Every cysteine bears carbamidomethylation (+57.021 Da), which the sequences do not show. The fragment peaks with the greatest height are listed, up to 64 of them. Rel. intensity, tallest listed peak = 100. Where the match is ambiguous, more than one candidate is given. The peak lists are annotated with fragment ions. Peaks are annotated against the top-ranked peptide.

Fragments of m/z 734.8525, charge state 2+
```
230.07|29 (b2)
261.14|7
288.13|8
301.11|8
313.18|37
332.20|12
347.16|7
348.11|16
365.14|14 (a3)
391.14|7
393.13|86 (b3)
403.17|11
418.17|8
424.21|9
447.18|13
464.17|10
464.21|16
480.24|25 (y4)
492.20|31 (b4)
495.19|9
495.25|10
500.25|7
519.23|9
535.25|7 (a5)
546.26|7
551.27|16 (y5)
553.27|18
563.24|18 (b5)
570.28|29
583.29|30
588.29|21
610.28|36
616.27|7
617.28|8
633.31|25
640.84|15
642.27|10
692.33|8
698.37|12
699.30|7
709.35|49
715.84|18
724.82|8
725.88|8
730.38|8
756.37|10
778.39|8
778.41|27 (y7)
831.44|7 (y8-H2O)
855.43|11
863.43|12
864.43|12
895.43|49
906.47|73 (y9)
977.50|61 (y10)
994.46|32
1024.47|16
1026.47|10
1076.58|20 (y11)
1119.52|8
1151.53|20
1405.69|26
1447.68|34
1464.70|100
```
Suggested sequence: DNYVAGANIAGFEK
Est. probability: 90%
PTMs: none; Calculated mass: 1467.6994 Da; Share of listed intensity explained: 32%; Bonds covered: 7 of 13

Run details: The protease used was trypsin.